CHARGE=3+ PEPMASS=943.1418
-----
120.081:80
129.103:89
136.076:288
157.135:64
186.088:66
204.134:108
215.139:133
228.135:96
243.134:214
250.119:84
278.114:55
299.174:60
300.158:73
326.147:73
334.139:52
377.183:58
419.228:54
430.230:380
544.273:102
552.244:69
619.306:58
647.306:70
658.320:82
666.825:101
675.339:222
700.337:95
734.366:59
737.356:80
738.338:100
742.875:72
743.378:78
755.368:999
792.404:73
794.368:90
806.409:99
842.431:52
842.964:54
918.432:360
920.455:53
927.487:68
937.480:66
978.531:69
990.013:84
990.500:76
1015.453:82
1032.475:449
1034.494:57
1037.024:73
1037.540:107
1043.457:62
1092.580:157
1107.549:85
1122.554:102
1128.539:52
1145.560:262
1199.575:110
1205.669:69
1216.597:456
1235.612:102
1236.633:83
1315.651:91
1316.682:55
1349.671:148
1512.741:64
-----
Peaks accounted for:
204.134	y2 +GK
430.230	y4 +PE
544.273	y5 +N
658.320	y6 +N
755.368	y7 +P
918.432	y8 +Y
1032.475	y9 +N
1145.560	y10 +L
1216.597	y11 +A
1315.651	y12 +V
243.134	b2 +IE
300.158	b3 +G
647.306	b6 +FEA
794.368	b7 +F
1122.554	b10 +KEA
1235.612	b11 +L
1349.671	b12 +N
675.339	b12(2+)
1512.741	b13 +Y
806.409	b14(2+) +V
1037.024	b18(2+)
1199.575	b21(2+) +PNN
129.103	y1-H2O
737.356	y7-H2O
738.338	y7-NH3
1015.453	y9-NH3
1128.539	y10-NH3
1034.494	b9-NH3
666.825	b12-NH3(2+)
215.139	a2
619.306	a6
228.135	internal LN
250.119	internal NY-CO
278.114	internal NY
299.174	internal ALN
326.147	internal PNN
334.139	internal EGF
377.183	internal NYV
552.244	internal PNNPE
120.081	Imm-F
136.076	Imm-Y
Best hit: IEGFEAFKEALNYVALNYPNNPEGK - 99%
Mods: none
Molecular formula: C130H191N31O40
Theoretical neutral mass: 2826.3865 Da
Precursor mass error: +6.0 ppm
Share of listed intensity explained: 79%
Cleavages seen: 17 of 24
Taxon: Cellulophaga lytica
Neutral mass: 2826.404 Da

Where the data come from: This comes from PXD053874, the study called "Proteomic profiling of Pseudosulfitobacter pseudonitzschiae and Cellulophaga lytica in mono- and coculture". The study's record names Cellulophaga lytica and Pseudosulfitobacter pseudonitzschiae. Sample details: material: cells from agar colonies; medium: RMAR agar (1.2% agar). Proteolysis: trypsin. The instrument in this experiment was Orbitrap Exploris 480; ions were fragmented by HCD.